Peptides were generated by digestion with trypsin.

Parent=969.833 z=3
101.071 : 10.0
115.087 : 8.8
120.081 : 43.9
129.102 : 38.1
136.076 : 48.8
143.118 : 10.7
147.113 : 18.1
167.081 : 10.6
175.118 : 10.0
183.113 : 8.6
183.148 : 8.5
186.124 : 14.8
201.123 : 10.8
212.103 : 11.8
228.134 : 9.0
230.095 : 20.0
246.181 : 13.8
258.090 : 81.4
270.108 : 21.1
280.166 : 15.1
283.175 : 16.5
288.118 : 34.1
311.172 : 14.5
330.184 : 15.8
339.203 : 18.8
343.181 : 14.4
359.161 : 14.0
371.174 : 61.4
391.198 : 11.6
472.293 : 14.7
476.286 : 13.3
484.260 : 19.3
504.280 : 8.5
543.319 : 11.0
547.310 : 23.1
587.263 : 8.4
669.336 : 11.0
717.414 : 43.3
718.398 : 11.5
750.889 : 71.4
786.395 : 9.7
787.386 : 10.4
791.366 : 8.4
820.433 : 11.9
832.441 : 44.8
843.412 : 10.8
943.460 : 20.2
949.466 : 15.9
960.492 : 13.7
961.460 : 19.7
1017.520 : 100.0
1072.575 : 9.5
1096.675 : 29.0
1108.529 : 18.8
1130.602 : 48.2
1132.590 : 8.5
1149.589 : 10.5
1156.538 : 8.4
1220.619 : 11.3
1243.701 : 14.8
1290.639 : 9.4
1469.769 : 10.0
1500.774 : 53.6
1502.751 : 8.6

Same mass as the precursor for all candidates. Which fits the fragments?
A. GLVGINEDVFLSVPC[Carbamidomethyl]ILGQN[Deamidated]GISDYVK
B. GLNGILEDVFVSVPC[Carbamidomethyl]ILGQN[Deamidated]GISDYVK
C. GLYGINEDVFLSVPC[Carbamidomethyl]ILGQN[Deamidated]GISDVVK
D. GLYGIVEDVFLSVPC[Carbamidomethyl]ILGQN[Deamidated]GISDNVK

Candidate C, GLYGINEDVFLSVPC[Carbamidomethyl]ILGQN[Deamidated]GISDVVK.

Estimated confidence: firm
Interpreted peaks: y1 147.113, y2 246.181, y5 547.310, y7 717.414, y8 832.441, y9 960.492, y10 1017.520, y11 1130.602, y14 1500.774, y14++ 750.889, b4 391.198, b5 504.280, b9 961.460, b10 1108.529, y1-H2O 129.102, b9-H2O 943.460, b12-H2O 1290.639, a2 143.118, a5 476.286, int(LS-H2O) 183.113, int(LS) 201.123, int(IN) 228.134, int(PC[Carbamidomethyl]-CO) 230.095, int(PC[Carbamidomethyl]) 258.090, int(PC[Carbamidomethyl]I) 371.174, int(PC[Carbamidomethyl]IL) 484.260, int(PC[Carbamidomethyl]ILGQ) 669.336, imm(Q) 101.071, imm(F) 120.081, imm(Y) 136.076